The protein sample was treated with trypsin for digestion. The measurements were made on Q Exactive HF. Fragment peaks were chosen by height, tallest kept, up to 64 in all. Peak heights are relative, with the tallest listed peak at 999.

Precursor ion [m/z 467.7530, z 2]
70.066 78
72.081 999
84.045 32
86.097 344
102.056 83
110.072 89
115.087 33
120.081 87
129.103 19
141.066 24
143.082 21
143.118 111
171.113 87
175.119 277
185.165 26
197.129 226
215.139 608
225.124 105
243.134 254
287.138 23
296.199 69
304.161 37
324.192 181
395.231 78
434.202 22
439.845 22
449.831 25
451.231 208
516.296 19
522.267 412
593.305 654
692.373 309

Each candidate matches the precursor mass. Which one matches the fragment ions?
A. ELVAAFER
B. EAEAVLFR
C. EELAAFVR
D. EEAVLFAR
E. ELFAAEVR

Best fit: A

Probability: 99%
Matched peaks: 72.081: Imm-V, 84.045: Imm-E-H2O, 86.097: Imm-L/I, 102.056: a1, 115.087: int. AA-CO, 120.081: Imm-F, 143.082: int. AA, 143.118: int. VA-CO, 171.113: int. VA, 175.119: y1, 215.139: a2, 225.124: b2-H2O, 243.134: b2, 287.138: y2-NH3, 304.161: y2, 324.192: b3-H2O, 395.231: b4-H2O, 434.202: y3-NH3, 451.231: y3, 522.267: y4, 593.305: y5, 692.373: y6